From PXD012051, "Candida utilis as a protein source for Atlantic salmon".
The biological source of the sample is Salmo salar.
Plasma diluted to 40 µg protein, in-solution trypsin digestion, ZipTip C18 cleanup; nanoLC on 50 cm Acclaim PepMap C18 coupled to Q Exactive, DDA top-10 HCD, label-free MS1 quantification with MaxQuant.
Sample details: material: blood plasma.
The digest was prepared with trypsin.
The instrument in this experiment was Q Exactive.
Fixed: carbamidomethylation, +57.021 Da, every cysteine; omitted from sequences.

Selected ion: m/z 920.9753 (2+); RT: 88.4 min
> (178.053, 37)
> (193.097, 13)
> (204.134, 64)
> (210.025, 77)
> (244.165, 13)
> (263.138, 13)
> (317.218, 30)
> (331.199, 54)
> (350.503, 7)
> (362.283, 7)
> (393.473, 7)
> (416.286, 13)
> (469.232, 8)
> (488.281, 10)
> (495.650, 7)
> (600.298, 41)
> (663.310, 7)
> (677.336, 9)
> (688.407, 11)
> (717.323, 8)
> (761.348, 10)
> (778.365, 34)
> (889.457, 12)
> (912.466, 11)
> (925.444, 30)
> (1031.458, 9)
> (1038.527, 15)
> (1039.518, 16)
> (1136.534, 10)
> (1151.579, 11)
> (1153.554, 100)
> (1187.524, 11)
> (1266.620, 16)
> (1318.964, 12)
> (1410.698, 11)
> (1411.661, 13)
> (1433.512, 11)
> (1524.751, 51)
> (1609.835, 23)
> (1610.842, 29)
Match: (+26)-RVEETHFLDLSGNIGK - 0.25
Explained peaks:
mz,ion
1153.554,b9
204.134,y2
1524.751,b13
925.444,b7
317.218,y3
1038.527,b8
688.407,y7
912.466,p-NH3^2+
1410.698,b12
761.348,b6-NH3
1136.534,b9-NH3
488.281,y5
677.336,b11^2+